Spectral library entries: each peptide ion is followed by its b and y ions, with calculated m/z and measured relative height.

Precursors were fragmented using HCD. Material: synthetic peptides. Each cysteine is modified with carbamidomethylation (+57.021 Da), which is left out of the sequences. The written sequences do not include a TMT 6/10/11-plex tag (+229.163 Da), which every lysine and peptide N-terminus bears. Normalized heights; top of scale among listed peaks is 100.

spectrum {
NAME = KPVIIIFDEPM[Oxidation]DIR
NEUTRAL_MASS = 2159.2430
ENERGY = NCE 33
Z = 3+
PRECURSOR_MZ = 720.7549
ProductMz	I	Ion
175.119	9	y1
288.203	89	y2
294.218	19	b1^2+
324.163	2	y5^2+
342.744	2	b2^2+
392.278	29	b3^2+
403.230	2	y3
448.820	71	b4^2+
505.362	100	b5^2+
519.732	2	y8^2+
561.904	67	b6^2+
587.428	17	b1
635.439	14	b7^2+
647.318	15	y5
692.952	52	b8^2+
757.473	31	b9^2+
776.361	11	y6
783.549	3	b3
806.000	1	b10^2+
891.388	8	y7
896.633	6	b4
937.031	9	b12^2+
1009.717	6	b5
1038.456	12	y8
1122.802	3	b6
1151.540	7	y9
1264.624	3	y10
1384.897	1	b8
1573.829	1	y13
}

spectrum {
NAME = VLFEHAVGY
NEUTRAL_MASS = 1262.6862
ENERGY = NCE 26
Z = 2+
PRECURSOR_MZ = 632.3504
ProductMz	I	Ion
182.081	1	y1
239.103	4	y2
338.171	2	y3
409.208	1	y4
428.250	70	b5^2+
442.323	1	b2
463.768	100	b6^2+
513.303	42	b7^2+
541.813	20	b8^2+
546.267	2	y5
589.391	2	b3
718.434	16	b4
855.493	5	b5
926.530	3	b6
}

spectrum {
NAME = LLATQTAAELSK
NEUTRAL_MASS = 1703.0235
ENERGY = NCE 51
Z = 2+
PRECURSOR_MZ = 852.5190
ProductMz	I	Ion
343.254	100	b1
376.276	12	y1
456.338	54	b2
463.308	13	y2
527.375	29	b3
576.392	6	y3
628.423	12	b4
705.434	2	y4
756.482	7	b5
776.472	2	y5
847.509	1	y6
857.529	3	b6
928.567	2	b7
}

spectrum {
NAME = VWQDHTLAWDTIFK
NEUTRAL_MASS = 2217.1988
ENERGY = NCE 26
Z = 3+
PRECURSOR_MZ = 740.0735
ProductMz	I	Ion
329.239	1	b1
376.276	18	y1
448.235	13	b5^2+
498.759	40	b6^2+
519.795	2	y6^2+
523.344	68	y2
555.301	39	b7^2+
590.819	100	b8^2+
636.428	21	y3
643.377	1	b3
662.379	4	y9^2+
683.859	22	b9^2+
730.909	4	y10^2+
737.476	33	y4
741.372	56	b10^2+
758.403	7	b4
791.896	33	b11^2+
848.438	20	b12^2+
852.503	38	y5
895.462	5	b5
921.972	6	b13^2+
945.491	1	y13^2+
996.510	2	b6
1038.582	33	y6
1109.619	22	y7
1180.631	3	b8
1222.703	7	y8
1323.751	2	y9
}

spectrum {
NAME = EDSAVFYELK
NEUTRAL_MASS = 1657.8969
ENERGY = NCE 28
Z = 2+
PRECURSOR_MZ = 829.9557
ProductMz	I	Ion
359.213	28	b1
376.276	66	y1
474.240	100	b2
489.360	58	y2
561.272	22	b3
618.402	27	y3
632.309	44	b4
731.377	74	b5
781.466	40	y4
878.446	42	b6
928.534	60	y5
1027.603	18	y6
1041.509	17	b7
1098.640	12	y7
1170.552	30	b8
1185.672	43	y8
1283.636	18	b9
1300.699	11	y9
}

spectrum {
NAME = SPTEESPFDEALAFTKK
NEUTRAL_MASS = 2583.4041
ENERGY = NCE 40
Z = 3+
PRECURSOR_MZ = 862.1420
ProductMz	I	Ion
317.202	69	b1
367.270	4	y2^2+
376.276	41	y1
414.255	1	b2
417.794	9	y3^2+
491.328	17	y4^2+
515.303	17	b3
526.847	21	y5^2+
583.389	13	y6^2+
618.908	13	y7^2+
644.345	44	b4
683.429	21	y8^2+
733.534	22	y2
740.942	5	y9^2+
773.388	69	b5
814.477	3	y10^2+
834.581	33	y3
860.420	100	b6
863.003	17	y11^2+
906.519	8	y12^2+
957.473	1	b7
971.040	3	y13^2+
981.650	42	y4
1035.562	2	y14^2+
1052.687	51	y5
1086.085	2	y15^2+
1104.541	9	b8
1105.075	1	b16^2+
1134.612	7	y16^2+
1165.771	20	y6
1219.568	26	b9
1236.808	14	y7
1348.611	12	b10
1365.851	8	y8
1419.648	11	b11
1480.878	6	y9
1532.732	4	b12
1603.769	2	b13
1627.946	3	y10
1724.999	7	y11
1750.837	1	b14
1812.031	1	y12
}

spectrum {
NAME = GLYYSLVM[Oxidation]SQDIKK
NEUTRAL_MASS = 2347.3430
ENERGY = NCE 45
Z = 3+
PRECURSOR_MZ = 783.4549
ProductMz	I	Ion
287.192	66	b1
367.270	3	y2^2+
376.276	58	y1
400.276	87	b2
423.812	27	y3^2+
481.326	2	y4^2+
545.355	12	y5^2+
563.339	100	b3
588.871	5	y6^2+
726.402	62	b4
733.534	18	y2
813.434	86	b5
846.618	15	y3
926.518	40	b6
961.645	7	y4
1025.587	17	b7
1089.703	3	y5
1176.735	7	y6
}

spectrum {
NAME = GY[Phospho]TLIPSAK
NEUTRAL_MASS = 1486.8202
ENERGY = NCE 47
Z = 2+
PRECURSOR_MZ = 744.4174
ProductMz	I	Ion
287.192	52	b1
376.276	55	y1
447.313	28	y2
530.221	57	b2
534.345	17	y3
631.269	100	b3
631.398	93	y4
744.353	81	b4
744.482	8	y5
857.437	15	b5
}

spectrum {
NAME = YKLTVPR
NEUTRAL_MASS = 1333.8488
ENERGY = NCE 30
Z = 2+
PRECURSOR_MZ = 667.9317
ProductMz	I	Ion
175.119	32	y1
272.172	65	y2
371.240	15	y3
393.234	13	b1
471.819	8	y6^2+
472.288	14	y4
482.815	35	b4^2+
532.349	100	b5^2+
580.876	17	b6^2+
585.372	19	y5
750.491	15	b2
863.576	17	b3
942.630	25	y6
964.623	33	b4
1063.692	90	b5
}

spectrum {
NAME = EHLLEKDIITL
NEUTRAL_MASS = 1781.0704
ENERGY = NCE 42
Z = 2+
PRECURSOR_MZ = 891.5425
ProductMz	I	Ion
233.150	3	y2
359.213	43	b1
496.272	43	b2
604.874	7	b6^2+
609.356	31	b3
662.387	100	b7^2+
718.929	11	b8^2+
722.440	13	b4
775.471	3	b9^2+
851.482	11	b5
931.603	4	y6
1060.645	4	y7
}